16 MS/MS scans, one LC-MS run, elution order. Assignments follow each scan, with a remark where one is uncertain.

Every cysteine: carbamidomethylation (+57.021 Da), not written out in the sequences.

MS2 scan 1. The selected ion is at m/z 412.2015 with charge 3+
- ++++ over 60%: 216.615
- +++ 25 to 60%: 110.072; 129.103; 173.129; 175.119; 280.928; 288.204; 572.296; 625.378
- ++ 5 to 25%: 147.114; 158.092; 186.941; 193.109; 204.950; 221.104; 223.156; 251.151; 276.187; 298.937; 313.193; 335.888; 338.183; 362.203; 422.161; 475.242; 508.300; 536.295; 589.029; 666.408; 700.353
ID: M[+15.9949]HHIQPHYR [99%]
Formula: C54H79N19O13S
Explained intensity: 34%
Bonds covered: 6 of 8
Annotated peaks:
175.119	y1+
338.183	y2+
475.242	y3+
572.296	y4+
700.353	y5+
422.161	b3+
158.092	y1-NH3+
221.104	b2-CH4SO+
110.072	imm(H)

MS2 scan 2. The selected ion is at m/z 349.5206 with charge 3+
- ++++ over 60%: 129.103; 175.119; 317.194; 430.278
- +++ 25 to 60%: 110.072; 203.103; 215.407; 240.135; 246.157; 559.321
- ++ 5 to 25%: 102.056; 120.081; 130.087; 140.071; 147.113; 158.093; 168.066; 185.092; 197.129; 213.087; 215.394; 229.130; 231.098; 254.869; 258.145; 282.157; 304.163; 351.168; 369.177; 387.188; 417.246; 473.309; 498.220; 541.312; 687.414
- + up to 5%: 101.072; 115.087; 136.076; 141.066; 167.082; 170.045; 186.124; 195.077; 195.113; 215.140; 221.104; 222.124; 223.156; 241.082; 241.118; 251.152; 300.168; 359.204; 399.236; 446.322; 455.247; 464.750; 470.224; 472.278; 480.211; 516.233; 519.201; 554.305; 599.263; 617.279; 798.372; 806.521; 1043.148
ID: TEEKEIAAR [99%]
Formula: C43H75N13O17
Explained intensity: 56%
Bonds covered: 7 of 8
Annotated peaks:
175.119	y1+
246.157	y2+
317.194	y3+
430.278	y4+
559.321	y5+
687.414	y6+
231.098	b2+
617.279	b5+
158.093	y1-NH3+
229.130	y2-NH3+
300.168	y3-NH3+
541.312	y5-H2O+
213.087	b2-H2O+
470.224	b4-H2O+
599.263	b5-H2O+
203.103	a2+
240.135	int(EK-H2O)
258.145	int(EK)
369.177	int(EEK-H2O)
387.188	int(EEK)
516.233	int(EEKE)
102.056	imm(E)

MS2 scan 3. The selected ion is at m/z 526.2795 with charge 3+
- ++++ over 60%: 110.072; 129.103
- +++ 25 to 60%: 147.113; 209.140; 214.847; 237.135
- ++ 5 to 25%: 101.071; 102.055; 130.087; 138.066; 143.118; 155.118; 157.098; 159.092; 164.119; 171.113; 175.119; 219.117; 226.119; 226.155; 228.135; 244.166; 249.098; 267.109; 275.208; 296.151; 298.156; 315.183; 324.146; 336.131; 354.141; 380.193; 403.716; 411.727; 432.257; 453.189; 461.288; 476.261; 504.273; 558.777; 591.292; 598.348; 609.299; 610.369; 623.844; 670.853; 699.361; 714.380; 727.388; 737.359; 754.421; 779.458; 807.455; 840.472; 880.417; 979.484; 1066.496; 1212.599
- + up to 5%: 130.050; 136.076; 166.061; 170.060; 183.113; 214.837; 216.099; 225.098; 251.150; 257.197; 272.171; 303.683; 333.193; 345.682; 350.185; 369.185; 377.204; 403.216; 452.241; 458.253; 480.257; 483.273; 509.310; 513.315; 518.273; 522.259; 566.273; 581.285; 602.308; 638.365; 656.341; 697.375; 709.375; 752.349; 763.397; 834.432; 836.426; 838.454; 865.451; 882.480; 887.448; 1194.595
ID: HVKDEQIEHWKK [99%]
Formula: C71H109N21O20
Explained intensity: 59%
Bonds covered: 10 of 11
Annotated peaks:
147.113	y1+
275.208	y2+
461.288	y3+
598.348	y4+
727.388	y5+
840.472	y6+
1212.599	y9+
670.853	y10++
237.135	b2+
480.257	b4+
609.299	b5+
737.359	b6+
369.185	b6++
979.484	b8+
558.777	b9++
129.103	y1-H2O+
130.087	y1-NH3+
257.197	y2-H2O+
709.375	y5-H2O+
476.261	y7-NH3++
1194.595	y9-H2O+
591.292	b5-H2O+
296.151	b5-H2O++
209.140	a2+
249.098	int(EH-H2O)
267.109	int(EH)
315.183	int(WK)
324.146	int(HW)
380.193	int(IEH)
452.241	int(HWK)
453.189	int(EHW)
566.273	int(IEHW)
581.285	int(EHWK)
101.071	imm(Q)
102.055	imm(E)
110.072	imm(H)
159.092	imm(W)

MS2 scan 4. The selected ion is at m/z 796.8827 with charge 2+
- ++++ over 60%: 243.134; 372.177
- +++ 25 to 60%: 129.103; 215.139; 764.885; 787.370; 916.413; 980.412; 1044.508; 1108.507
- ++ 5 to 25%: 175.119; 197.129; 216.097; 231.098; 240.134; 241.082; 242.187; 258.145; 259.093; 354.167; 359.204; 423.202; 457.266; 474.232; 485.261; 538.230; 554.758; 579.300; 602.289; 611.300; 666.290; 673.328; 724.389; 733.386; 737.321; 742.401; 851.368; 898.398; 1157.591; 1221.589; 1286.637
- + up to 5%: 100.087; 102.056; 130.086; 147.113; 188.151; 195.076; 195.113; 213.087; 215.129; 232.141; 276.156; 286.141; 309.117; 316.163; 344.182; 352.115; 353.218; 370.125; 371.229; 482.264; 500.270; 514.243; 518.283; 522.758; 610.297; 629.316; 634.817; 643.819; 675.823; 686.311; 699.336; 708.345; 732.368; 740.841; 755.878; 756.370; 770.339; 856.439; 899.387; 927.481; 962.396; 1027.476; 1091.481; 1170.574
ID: LEEIKENAQDTM[+15.9949]R [99%]
Formula: C64H109N19O26S
Explained intensity: 83%
Bonds covered: 10 of 12
Annotated peaks:
175.119	y1+
423.202	y3+
538.230	y4+
666.290	y5+
737.321	y6+
851.368	y7+
980.412	y8+
1108.507	y9+
554.758	y9++
1221.589	y10+
611.300	y10++
675.823	y11++
243.134	b2+
372.177	b3+
485.261	b4+
742.401	b6+
856.439	b7+
927.481	b8+
1170.574	b10+
359.204	y3-CH4SO+
474.232	y4-CH4SO+
673.328	y6-CH4SO+
787.370	y7-CH4SO+
916.413	y8-CH4SO+
962.396	y8-H2O+
1044.508	y9-CH4SO+
1091.481	y9-NH3+
522.758	y9-CH4SO++
1157.591	y10-CH4SO+
579.300	y10-CH4SO++
602.289	y10-H2O++
1286.637	y11-CH4SO+
643.819	y11-CH4SO++
354.167	b3-H2O+
724.389	b6-H2O+
215.139	a2+
344.182	a3+
457.266	a4+
764.885	p-CH4SO++
231.098	int(EE-CO)
240.134	int(KE-H2O)
241.082	int(EE-H2O)
242.187	int(IK)
258.145	int(KE)
259.093	int(EE)
353.218	int(EIK-H2O)
371.229	int(EIK)
500.270	int(EEIK)
102.056	imm(E)

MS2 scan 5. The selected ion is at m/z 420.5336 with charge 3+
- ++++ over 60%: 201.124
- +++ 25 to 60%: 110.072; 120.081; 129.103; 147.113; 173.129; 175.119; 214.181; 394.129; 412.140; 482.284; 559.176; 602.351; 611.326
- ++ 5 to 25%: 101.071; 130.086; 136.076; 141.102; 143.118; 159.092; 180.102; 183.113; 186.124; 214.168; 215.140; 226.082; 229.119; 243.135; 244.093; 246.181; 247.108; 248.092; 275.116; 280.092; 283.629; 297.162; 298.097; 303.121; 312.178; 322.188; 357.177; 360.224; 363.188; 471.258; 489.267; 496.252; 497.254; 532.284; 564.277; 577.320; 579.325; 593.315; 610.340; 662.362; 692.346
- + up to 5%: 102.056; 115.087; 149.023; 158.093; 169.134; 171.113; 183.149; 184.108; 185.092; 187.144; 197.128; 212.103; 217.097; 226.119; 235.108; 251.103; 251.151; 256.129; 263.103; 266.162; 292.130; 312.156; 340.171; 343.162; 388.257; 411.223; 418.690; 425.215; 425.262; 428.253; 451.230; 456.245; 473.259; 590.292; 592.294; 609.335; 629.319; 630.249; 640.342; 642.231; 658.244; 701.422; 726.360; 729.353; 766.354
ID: HCNM[+15.9949]VLENVK [99%]
Formula: C51H86N16O17S2
Explained intensity: 31%
Bonds covered: 8 of 9
Annotated peaks:
147.113	y1+
246.181	y2+
360.224	y3+
489.267	y4+
602.351	y5+
701.422	y6+
298.097	b2+
412.140	b3+
559.176	b4+
280.092	b4++
658.244	b5+
129.103	y1-H2O+
130.086	y1-NH3+
471.258	y4-H2O+
394.129	b3-H2O+
630.249	a5+
343.162	int(ENV)
357.177	int(LEN)
456.245	int(VLEN)
102.056	imm(E)
110.072	imm(H)

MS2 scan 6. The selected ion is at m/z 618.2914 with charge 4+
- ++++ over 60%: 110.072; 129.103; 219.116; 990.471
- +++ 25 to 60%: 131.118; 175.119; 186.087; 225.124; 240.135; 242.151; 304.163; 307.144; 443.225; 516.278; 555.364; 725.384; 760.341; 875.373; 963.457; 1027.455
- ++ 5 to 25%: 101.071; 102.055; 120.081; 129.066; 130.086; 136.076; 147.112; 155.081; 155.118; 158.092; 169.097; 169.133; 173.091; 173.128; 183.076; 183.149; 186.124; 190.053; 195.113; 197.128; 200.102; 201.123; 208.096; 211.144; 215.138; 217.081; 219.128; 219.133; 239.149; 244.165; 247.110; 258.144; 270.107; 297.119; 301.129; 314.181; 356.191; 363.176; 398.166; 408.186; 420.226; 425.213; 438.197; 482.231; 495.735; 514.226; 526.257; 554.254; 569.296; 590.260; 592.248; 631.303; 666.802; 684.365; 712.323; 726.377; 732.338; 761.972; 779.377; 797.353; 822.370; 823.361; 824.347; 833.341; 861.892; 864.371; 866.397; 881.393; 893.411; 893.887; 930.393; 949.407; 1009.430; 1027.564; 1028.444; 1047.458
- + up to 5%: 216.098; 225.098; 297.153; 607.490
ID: LQGQKEPGDQGPAHPPGADM[+15.9949]SHSL [90%]
Formula: C103H160N32O37S
Explained intensity: 31%
Bonds covered: 10 of 23
Annotated peaks:
219.133	y2+
356.191	y3+
443.225	y4+
590.260	y5+
833.341	y8+
930.393	y9+
1027.455	y10+
514.226	y10++
666.802	y13++
893.887	y18++
242.151	b2+
684.365	b6+
201.123	y2-H2O+
425.213	y4-H2O+
526.257	y5-CH4SO+
712.323	y7-CH4SO+
866.397	y9-CH4SO+
963.457	y10-CH4SO+
1009.430	y10-H2O+
482.231	y10-CH4SO++
861.892	y18-CH4SO++
949.407	y19-H2O++
225.124	b2-NH3+
270.107	int(PGD)
314.181	int(GQK)
363.176	int(GPAH)
398.166	int(PGDQ)
438.197	int(PPGAD)
101.071	imm(Q)
102.055	imm(E)
110.072	imm(H)
Probable second peptide in the scan: LPPNTNDEVDEDPTGNK (3+), giving y1+ 147.112, b2+ 211.144, y5+ 516.278, y6+ 631.303, y7+ 760.341, y8+ 875.373, b8+ 881.393

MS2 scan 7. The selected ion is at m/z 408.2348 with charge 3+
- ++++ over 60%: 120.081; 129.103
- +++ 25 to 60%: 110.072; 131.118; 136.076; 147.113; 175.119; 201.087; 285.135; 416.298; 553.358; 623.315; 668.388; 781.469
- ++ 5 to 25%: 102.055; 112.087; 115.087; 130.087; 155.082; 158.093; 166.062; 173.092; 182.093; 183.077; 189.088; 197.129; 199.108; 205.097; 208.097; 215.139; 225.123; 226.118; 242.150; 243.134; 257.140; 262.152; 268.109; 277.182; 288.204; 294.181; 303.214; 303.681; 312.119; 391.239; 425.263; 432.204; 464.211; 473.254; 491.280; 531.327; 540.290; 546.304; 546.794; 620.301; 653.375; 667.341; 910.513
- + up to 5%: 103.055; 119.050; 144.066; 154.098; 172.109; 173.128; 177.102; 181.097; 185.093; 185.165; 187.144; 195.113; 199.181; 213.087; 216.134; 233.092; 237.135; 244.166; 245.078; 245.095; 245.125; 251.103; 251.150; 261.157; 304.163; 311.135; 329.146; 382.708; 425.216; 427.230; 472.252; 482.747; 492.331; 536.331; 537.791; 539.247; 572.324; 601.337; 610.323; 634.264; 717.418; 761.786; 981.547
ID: LQAELDHLRK [99%]
Formula: C53H91N17O16
Explained intensity: 37%
Bonds covered: 8 of 9
Annotated peaks:
147.113	y1+
303.214	y2+
416.298	y3+
553.358	y4+
277.182	y4++
668.388	y5+
781.469	y6+
391.239	y6++
910.513	y7+
981.547	y8+
491.280	y8++
242.150	b2+
129.103	y1-H2O+
130.087	y1-NH3+
536.331	y4-NH3+
546.304	y9-H2O++
546.794	y9-NH3++
225.123	b2-NH3+
311.135	int(QAE-H2O)
329.146	int(QAE)
102.055	imm(E)
110.072	imm(H)
112.087	imm(R-NH3)

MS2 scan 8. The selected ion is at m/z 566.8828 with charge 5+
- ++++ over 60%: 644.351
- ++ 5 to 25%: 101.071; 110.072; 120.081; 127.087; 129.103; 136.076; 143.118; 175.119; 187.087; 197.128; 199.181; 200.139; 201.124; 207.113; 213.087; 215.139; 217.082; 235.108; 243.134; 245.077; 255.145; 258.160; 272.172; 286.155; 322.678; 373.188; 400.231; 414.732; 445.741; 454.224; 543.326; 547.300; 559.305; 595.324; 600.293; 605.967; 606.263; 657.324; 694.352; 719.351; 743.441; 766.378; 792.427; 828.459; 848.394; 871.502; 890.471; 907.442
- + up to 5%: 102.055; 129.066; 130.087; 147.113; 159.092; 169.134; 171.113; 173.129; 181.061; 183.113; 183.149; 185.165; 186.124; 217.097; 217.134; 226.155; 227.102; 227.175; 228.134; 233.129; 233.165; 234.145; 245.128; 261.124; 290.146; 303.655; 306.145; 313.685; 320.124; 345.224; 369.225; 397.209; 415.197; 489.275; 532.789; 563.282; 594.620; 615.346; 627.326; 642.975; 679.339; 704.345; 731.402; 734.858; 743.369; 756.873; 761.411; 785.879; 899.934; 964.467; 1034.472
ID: DEVDRKPEYPKPDTQQM[+15.9949]IPFQPR [90%]
Formula: C124H192N34O40S
Explained intensity: 36%
Bonds covered: 10 of 22
Annotated peaks:
175.119	y1+
272.172	y2+
400.231	y3+
547.300	y4+
644.351	y5+
322.678	y5++
245.077	b2+
743.369	b6+
679.339	b11++
899.934	b15++
600.293	b15+++
642.975	b16+++
255.145	y2-NH3+
627.326	y5-NH3+
719.351	b12-NH3++
217.082	a2+
563.282	p-H2O^5
373.188	int(PFQ)
101.071	imm(Q)
102.055	imm(E)
120.081	imm(F)
136.076	imm(Y)

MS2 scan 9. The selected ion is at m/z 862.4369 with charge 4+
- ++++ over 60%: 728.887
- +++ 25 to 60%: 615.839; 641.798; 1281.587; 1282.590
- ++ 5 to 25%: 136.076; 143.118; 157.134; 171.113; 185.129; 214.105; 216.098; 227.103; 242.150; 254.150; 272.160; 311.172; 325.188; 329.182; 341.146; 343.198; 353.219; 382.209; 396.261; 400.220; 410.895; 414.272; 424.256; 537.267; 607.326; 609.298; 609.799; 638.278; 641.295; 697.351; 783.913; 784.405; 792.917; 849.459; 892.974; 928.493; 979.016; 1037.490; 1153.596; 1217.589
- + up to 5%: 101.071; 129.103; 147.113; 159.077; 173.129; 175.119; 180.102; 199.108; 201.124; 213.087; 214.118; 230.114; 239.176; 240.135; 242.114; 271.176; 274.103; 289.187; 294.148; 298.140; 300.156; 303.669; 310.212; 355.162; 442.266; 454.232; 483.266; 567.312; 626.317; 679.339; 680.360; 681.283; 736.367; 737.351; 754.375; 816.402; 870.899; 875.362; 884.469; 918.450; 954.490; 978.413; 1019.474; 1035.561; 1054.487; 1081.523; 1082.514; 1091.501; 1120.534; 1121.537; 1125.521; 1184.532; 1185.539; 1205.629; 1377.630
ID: ALSQPEAGPGEPDQLTASLQPEPPAPARPSAGGPR [99%]
Formula: C148H236N44O51
Explained intensity: 53%
Bonds covered: 19 of 34
Annotated peaks:
175.119	y1+
483.266	y10++
567.312	y12++
615.839	y13++
410.895	y13+++
680.360	y14++
728.887	y15++
792.917	y16++
849.459	y17++
892.974	y18++
928.493	y19++
979.016	y20++
1035.561	y21++
1205.629	y24++
185.129	b2+
272.160	b3+
400.220	b4+
626.317	b6+
697.351	b7+
754.375	b8+
1037.490	b11+
1377.630	b14+
607.326	y13-NH3++
783.913	y16-H2O++
784.405	y16-NH3++
884.469	y18-NH3++
254.150	b3-H2O+
382.209	b4-H2O+
679.339	b7-H2O+
736.367	b8-H2O+
737.351	b8-NH3+
1019.474	b11-H2O+
157.134	a2+
159.077	int(AS)
173.129	int(LS-CO)
199.108	int(PE-CO)
201.124	int(LS)
213.087	int(PD)
216.098	int(SQ)
227.103	int(PE)
240.135	int(APA)
298.140	int(PEA)
325.188	int(QLT-H2O)
341.146	int(PDQ)
343.198	int(QLT)
355.162	int(QPE)
454.232	int(PDQL)
101.071	imm(Q)
Probable second peptide in the scan: AVASLPPEQM[+15.9949]FELM[+15.9949]K (2+), giving y1+ 147.113, b2+ 171.113, b3+ 242.150, y2+ 294.148, b4+ 329.182, b5+ 442.266, y9+ 1184.532, y10+ 1281.587

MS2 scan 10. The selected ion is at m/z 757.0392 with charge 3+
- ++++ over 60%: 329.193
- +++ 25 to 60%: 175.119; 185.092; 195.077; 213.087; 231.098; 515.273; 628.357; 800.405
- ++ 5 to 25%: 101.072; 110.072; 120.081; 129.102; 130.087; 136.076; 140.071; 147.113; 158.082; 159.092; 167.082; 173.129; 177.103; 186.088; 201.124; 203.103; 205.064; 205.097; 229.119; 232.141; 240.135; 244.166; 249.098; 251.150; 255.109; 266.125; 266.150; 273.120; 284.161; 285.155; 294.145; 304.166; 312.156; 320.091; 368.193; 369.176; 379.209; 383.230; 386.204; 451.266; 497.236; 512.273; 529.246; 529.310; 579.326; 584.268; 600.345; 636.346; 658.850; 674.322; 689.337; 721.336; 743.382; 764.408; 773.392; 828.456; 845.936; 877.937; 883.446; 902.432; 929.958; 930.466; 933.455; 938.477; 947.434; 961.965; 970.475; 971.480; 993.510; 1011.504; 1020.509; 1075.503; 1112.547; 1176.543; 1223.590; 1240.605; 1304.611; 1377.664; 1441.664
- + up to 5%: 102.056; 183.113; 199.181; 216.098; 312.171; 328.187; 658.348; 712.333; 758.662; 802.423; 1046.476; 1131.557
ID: ETVGQSLLHQTQM[+15.9949]GDIWPGR [99%]
Formula: C97H153N29O32S
Explained intensity: 65%
Bonds covered: 14 of 19
Annotated peaks:
175.119	y1+
232.141	y2+
329.193	y3+
515.273	y4+
628.357	y5+
743.382	y6+
800.405	y7+
947.434	y8+
1075.503	y9+
1176.543	y10+
1304.611	y11+
1441.664	y12+
721.336	y12++
970.475	y17++
231.098	b2+
883.446	y8-CH4SO+
529.246	y9-H2O++
1112.547	y10-CH4SO+
1240.605	y11-CH4SO+
1377.664	y12-CH4SO+
689.337	y12-CH4SO++
712.333	y12-H2O++
933.455	y16-NH3++
938.477	y17-CH4SO++
1011.504	y18-NH3++
213.087	b2-H2O+
312.156	b3-H2O+
369.176	b4-H2O+
497.236	b5-H2O+
584.268	b6-H2O+
961.965	b17-H2O++
102.056	a1+
203.103	a2+
173.129	int(TV-CO)
183.113	int(TV-H2O)
186.088	int(GQ)
201.124	int(TV)
205.064	int(M[+15.9949]G)
216.098	int(QS)
229.119	int(DI)
251.150	int(LH)
255.109	int(GQS-H2O)
266.125	int(HQ)
273.120	int(GQS)
285.155	int(VGQ)
320.091	int(M[+15.9949]GD)
379.209	int(LHQ)
386.204	int(TVGQ)
451.266	int(SLLH)
101.072	imm(Q)
110.072	imm(H)
159.092	imm(W)

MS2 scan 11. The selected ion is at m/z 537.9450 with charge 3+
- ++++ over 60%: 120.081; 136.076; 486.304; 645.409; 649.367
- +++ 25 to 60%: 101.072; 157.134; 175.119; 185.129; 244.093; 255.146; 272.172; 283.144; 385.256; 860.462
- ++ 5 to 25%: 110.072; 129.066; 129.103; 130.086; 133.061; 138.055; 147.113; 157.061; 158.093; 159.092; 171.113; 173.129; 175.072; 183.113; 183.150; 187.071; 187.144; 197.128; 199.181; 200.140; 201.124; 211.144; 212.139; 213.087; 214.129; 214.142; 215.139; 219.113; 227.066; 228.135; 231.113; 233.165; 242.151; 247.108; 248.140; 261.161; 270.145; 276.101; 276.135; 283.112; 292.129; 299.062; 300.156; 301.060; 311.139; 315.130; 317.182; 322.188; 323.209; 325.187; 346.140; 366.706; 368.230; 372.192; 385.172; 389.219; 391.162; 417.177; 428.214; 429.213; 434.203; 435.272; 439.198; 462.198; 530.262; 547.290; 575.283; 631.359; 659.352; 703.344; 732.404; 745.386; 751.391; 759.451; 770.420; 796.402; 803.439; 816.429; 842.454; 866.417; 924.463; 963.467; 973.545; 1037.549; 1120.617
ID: IADQFLGAM[+15.9949]YTLPR [99%]
Formula: C73H114N18O21S
Explained intensity: 63%
Bonds covered: 12 of 13
Annotated peaks:
175.119	y1+
272.172	y2+
385.256	y3+
486.304	y4+
649.367	y5+
325.187	y5++
796.402	y6+
924.463	y8+
1037.549	y9+
185.129	b2+
300.156	b3+
428.214	b4+
575.283	b5+
745.386	b7+
816.429	b8+
963.467	b9+
158.093	y1-NH3+
255.146	y2-NH3+
368.230	y3-NH3+
631.359	y5-H2O+
732.404	y6-CH4SO+
803.439	y7-CH4SO+
860.462	y8-CH4SO+
973.545	y9-CH4SO+
1120.617	y10-CH4SO+
157.134	a2+
547.290	a5+
129.066	int(GA)
171.113	int(LG)
183.150	int(LP-CO)
187.071	int(AD)
187.144	int(TL-CO)
197.128	int(TL-H2O)
211.144	int(LP)
215.139	int(TL)
233.165	int(FL-CO)
242.151	int(LGA)
244.093	int(DQ)
248.140	int(QF-CO)
261.161	int(FL)
276.101	int(GAM[+15.9949])
276.135	int(QF)
315.130	int(ADQ)
389.219	int(QFL)
391.162	int(DQF)
462.198	int(ADQF)
101.072	imm(Q)
120.081	imm(F)
136.076	imm(Y)

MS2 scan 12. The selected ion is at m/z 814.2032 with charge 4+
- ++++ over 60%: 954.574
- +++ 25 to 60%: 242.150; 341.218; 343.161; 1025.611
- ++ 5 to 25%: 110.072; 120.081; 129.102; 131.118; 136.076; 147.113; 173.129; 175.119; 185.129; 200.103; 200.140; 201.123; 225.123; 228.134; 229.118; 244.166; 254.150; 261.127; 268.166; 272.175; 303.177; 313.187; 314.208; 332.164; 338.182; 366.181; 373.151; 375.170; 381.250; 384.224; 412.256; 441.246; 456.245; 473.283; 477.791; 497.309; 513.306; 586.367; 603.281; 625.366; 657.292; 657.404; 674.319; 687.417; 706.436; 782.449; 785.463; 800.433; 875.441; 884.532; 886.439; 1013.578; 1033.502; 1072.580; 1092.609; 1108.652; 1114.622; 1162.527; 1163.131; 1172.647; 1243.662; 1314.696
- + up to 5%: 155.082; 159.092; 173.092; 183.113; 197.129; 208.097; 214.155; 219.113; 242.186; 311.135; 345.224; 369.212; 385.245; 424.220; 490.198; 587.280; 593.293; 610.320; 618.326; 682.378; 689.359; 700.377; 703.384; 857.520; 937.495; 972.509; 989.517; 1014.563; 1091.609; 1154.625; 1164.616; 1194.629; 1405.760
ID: IQAQLALKPGLIGNANM[+15.9949]VGLANLHAM[+15.9949]GIAPPK [90%]
Formula: C144H245N41O40S2
Explained intensity: 26%
Bonds covered: 14 of 31
Annotated peaks:
147.113	y1+
244.166	y2+
341.218	y3+
412.256	y4+
800.433	y8+
937.495	y9+
1164.616	y11+
618.326	y12++
1405.760	y14+
703.384	y14++
1194.629	y24++
242.150	b2+
313.187	b3+
441.246	b4+
625.366	b6+
129.102	y1-H2O+
225.123	b2-NH3+
424.220	b4-NH3+
214.155	a2+
268.166	int(PGL)
381.250	int(PGLI)
384.224	int(AQLA)
110.072	imm(H)

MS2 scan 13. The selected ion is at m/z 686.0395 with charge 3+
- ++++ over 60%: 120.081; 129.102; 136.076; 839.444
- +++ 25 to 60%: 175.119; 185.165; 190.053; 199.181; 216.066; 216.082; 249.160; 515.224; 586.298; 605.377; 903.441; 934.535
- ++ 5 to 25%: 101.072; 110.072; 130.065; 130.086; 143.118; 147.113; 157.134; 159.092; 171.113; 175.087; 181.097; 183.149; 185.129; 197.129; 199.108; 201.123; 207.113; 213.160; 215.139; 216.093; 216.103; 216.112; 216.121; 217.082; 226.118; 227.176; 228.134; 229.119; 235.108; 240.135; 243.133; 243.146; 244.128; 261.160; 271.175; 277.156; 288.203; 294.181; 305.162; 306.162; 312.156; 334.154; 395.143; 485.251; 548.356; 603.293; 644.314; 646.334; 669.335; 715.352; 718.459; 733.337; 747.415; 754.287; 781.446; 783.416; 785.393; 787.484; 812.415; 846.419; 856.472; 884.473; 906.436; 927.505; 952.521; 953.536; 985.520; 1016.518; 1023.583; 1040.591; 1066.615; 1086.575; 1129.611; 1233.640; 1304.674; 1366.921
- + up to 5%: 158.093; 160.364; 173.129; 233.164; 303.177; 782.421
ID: IVNKWNTALIGLM[+15.9949]TYFR [99%]
Formula: C96H150N24O24S
Explained intensity: 38%
Bonds covered: 10 of 16
Annotated peaks:
175.119	y1+
485.251	y3+
586.298	y4+
733.337	y5+
846.419	y6+
903.441	y7+
1016.518	y8+
1129.611	y9+
213.160	b2+
856.472	b7+
927.505	b8+
1040.591	b9+
158.093	y1-NH3+
305.162	y2-NH3+
669.335	y5-CH4SO+
782.421	y6-CH4SO+
952.521	y8-CH4SO+
839.444	b7-NH3+
185.165	a2+
120.081	imm(F)
136.076	imm(Y)
159.092	imm(W)

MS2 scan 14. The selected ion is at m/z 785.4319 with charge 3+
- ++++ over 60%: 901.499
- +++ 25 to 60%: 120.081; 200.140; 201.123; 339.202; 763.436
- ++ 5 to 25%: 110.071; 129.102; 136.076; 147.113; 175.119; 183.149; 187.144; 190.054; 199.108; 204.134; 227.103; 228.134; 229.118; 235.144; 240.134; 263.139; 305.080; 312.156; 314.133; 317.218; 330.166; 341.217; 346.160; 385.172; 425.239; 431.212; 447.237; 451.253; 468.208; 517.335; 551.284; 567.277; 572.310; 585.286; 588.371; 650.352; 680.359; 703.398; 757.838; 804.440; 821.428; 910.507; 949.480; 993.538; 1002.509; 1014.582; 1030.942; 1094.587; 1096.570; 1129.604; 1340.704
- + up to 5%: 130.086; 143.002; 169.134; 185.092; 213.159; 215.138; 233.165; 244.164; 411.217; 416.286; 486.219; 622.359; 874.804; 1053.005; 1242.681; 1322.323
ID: [-17.0265]-QKVPDVLFTTIDLPTDATVIGK [99%]
Formula: C108H176N24O34
Explained intensity: 68%
Bonds covered: 17 of 21
Annotated peaks:
147.113	y1+
204.134	y2+
317.218	y3+
416.286	y4+
517.335	y5+
588.371	y6+
703.398	y7+
804.440	y8+
901.499	y9+
451.253	y9++
1014.582	y10+
1129.604	y11+
240.134	b2+
339.202	b3+
551.284	b5+
650.352	b6+
763.436	b7+
910.507	b8+
1340.704	b12+
129.102	y1-H2O+
130.086	y1-NH3+
993.538	b9-H2O+
1094.587	b10-H2O+
622.359	a6+
187.144	int(TI-CO)
199.108	int(PT)
201.123	int(TV)
213.159	int(VL)
215.138	int(TI)
229.118	int(ID)
312.156	int(VPD)
314.133	int(PTD)
330.166	int(TID)
385.172	int(PTDA)
425.239	int(PDVL)
431.212	int(TTID)
486.219	int(PTDAT)
572.310	int(PDVLF)
585.286	int(PTDATV)
120.081	imm(F)

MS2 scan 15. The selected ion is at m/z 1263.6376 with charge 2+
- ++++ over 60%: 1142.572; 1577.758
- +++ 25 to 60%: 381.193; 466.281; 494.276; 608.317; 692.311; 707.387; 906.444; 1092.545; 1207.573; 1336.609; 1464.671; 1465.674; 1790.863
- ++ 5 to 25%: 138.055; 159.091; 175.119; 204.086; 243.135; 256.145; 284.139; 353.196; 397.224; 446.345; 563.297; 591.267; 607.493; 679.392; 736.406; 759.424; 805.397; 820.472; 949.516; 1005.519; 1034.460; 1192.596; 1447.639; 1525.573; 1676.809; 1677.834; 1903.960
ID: LEPPWINVLQEDSVTLTCQGAR [99%]
Formula: C110H176N30O36S
Explained intensity: 84%
Bonds covered: 15 of 21
Annotated peaks:
175.119	y1+
591.267	y5+
692.311	y6+
805.397	y7+
906.444	y8+
1005.519	y9+
1092.545	y10+
1207.573	y11+
1336.609	y12+
1464.671	y13+
1577.758	y14+
1676.809	y15+
1790.863	y16+
1903.960	y17+
1142.572	y20++
243.135	b2+
736.406	b6+
949.516	b8+
1447.639	y13-NH3+
256.145	int(PW-CO)
284.139	int(PW)
381.193	int(PPW)
397.224	int(PWI)
494.276	int(PPWI)
608.317	int(PPWIN)
707.387	int(PPWINV)
159.091	imm(W)
1465.674	y13+ M+1

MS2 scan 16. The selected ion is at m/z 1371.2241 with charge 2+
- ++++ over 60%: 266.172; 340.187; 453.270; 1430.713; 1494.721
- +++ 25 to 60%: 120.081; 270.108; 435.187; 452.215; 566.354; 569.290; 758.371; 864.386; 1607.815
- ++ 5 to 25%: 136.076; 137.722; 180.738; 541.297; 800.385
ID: SLGPDVPELIILPVYSALPSEM[+15.9949]QTR [60%]; else something else [40%]
Annotated peaks:
864.386	y7+
1494.721	y13+
1607.815	y14+
569.290	b6+
800.385	y7-CH4SO+
452.215	b5-H2O+
541.297	a6+
270.108	int(GPD)
340.187	int(PEL)
453.270	int(PELI)
566.354	int(PELII)
136.076	imm(Y)

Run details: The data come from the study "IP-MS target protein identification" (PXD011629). Experimental condition: material: SDS-PAGE gel band of immunoprecipitate; treatment: immunoprecipitation with monoclonal antibody; extract: antibody pull-down, in-gel digest. Proteolytic enzyme: trypsin. Fragmented by HCD.